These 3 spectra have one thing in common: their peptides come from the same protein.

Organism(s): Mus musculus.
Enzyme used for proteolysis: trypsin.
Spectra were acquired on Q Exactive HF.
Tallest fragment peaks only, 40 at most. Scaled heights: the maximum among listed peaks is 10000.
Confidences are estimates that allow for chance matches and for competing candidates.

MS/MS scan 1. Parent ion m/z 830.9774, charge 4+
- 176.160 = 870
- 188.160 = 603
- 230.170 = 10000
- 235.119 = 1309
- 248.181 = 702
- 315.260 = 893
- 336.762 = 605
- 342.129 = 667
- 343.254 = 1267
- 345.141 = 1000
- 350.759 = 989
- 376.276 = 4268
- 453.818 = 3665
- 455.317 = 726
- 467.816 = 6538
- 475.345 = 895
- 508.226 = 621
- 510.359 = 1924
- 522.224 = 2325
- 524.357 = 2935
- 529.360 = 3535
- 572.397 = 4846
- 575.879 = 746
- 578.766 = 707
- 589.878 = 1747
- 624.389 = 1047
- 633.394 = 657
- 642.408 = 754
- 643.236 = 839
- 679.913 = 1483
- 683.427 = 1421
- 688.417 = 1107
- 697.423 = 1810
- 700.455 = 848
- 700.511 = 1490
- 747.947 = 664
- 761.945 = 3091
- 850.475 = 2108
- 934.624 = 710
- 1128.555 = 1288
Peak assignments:
- whole tag, 230.170
- int(PH), 235.119
- a1, 315.260
- int(PED), 342.129
- b1, 343.254
- int(SQE), 345.141
- b2++, 350.759
- y1, 376.276
- int(K[TMT6plex]P), 455.317
- b4++, 467.816
- y2, 475.345
- b5++, 524.357
- y5++, 529.360
- y3, 572.397
- b6++, 589.878
- b7-H2O++, 624.389
- b7++, 633.394
- int(PEDWD), 643.236
- y7++, 679.913
- y4-NH3, 683.427
- b8-H2O++, 688.417
- b8++, 697.423
- y4, 700.455
- b2, 700.511
- b9++, 761.945
- y10++, 850.475
- b4, 934.624
Best match: [TMT6plex]-IK[TMT6plex]PHLMSQEVPEDWDK[TMT6plex]QPVK[TMT6plex], probability 99%

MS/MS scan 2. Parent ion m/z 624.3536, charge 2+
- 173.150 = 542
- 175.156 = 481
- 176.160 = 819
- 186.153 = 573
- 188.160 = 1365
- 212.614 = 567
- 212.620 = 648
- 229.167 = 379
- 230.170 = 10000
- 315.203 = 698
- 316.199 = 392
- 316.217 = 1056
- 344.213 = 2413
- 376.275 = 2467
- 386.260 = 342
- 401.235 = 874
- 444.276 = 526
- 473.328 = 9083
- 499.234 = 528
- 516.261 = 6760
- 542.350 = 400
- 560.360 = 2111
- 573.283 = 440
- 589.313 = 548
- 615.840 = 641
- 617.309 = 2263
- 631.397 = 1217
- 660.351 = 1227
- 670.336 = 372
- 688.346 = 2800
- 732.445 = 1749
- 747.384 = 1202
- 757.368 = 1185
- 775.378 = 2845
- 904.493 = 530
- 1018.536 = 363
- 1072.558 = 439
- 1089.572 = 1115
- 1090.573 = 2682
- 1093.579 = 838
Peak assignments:
- whole tag, 230.170
- y4++, 316.199
- a1, 316.217
- b1, 344.213
- y1, 376.275
- b2, 401.235
- y2, 473.328
- b3-NH3, 499.234
- b3, 516.261
- y3-H2O, 542.350
- y3, 560.360
- a4, 589.313
- p-NH3++, 615.840
- b4, 617.309
- y4, 631.397
- a5, 660.351
- b5-H2O, 670.336
- b5, 688.346
- y5, 732.445
- a6, 747.384
- b6-H2O, 757.368
- b6, 775.378
- y7, 904.493
Best match: [TMT6plex]-NGDTASPK[TMT6plex], probability 99%

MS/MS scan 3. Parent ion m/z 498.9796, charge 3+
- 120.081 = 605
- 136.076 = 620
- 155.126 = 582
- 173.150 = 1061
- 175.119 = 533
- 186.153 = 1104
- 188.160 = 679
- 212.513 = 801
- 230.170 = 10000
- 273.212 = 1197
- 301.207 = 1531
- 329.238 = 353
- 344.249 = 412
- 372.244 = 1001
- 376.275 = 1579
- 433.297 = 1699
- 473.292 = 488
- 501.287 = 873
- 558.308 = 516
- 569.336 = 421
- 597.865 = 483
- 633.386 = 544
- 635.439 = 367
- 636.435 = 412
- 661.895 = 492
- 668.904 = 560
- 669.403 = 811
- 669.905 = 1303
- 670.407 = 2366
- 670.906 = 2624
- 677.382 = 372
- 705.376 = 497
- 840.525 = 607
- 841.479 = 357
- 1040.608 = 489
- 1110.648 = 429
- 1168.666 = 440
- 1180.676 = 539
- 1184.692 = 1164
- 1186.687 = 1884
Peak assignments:
- imm. F, 120.081
- whole tag, 230.170
- a1, 273.212
- b1, 301.207
- a2, 344.249
- b2, 372.244
- y1, 376.275
- y2, 433.297
- a3, 473.292
- b3, 501.287
- b4, 558.308
- y7++, 597.865
- a5, 677.382
- b5, 705.376
Best match: [TMT6plex]-AAEGFK[TMT6plex]GK[TMT6plex], probability 99%

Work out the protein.
Protein disulfide-isomerase (P4hb, P09103).

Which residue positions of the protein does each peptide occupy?
NGDTASPK (109-116), AAEGFKGK (280-287), IKPHLMSQEVPEDWDKQPVK (353-372).

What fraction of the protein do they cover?
7% (36 of 509 residues).